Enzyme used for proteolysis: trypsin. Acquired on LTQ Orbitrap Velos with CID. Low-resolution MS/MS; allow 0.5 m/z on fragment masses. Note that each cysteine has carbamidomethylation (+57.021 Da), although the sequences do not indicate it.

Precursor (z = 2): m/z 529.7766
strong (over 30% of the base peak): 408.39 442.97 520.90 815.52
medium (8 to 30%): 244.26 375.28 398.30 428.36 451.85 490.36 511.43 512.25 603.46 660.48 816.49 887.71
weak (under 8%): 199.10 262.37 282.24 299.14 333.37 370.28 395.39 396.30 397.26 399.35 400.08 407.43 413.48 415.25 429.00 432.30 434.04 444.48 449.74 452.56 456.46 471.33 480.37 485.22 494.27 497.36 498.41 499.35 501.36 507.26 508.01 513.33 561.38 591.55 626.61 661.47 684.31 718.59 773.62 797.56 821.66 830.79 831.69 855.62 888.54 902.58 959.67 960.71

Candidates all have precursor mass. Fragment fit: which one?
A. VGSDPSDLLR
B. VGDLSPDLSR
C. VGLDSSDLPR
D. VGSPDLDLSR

It's D: VGSPDLDLSR.

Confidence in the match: 99%
Peak annotations: 442.97 (y8-H2O^2+), 520.90 (precursor-H2O^2+), 408.39 (y7^2+), 815.52 (y7), 451.85 (y8^2+), 428.36 (a5), 244.26 (b3), 816.49 (y7 isotope), 490.36 (y4), 603.46 (y5), 375.28 (y3), 959.67 (y9), 902.58 (y8), 960.71 (y9 isotope), 480.37 (y9^2+), 262.37 (y2), 456.46 (b5)